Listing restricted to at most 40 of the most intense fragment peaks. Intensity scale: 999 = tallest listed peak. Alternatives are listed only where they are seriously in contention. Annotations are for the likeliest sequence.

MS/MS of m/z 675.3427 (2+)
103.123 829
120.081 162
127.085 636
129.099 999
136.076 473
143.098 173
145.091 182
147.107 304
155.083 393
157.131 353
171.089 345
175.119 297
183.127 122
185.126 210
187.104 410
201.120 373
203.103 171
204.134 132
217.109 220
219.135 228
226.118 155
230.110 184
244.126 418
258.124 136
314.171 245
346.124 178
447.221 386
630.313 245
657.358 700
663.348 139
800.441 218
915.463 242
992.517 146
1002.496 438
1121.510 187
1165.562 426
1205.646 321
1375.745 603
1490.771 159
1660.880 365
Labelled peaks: {"y1 +R": 175.119, "y6": 800.441, "y7 +D": 915.463, "y8 +S": 1002.496, "y9 +Y": 1165.562, "b2 +AI": 185.126, "a2": 157.131, "immonium Y": 136.076}
Assignment: AIYSDLQQQQR (secure, 99%)
Modifications: none
Chemical formula: C57H92N18O20
Mass error: -2.0 ppm
Matched intensity: 21%
Bonds covered: 5 of 10
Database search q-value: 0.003
Peptide ends: one end was not made by the enzyme
Residues the ladder does not order: A1-I2, L6-Q10

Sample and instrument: Protease for the digest: trypsin.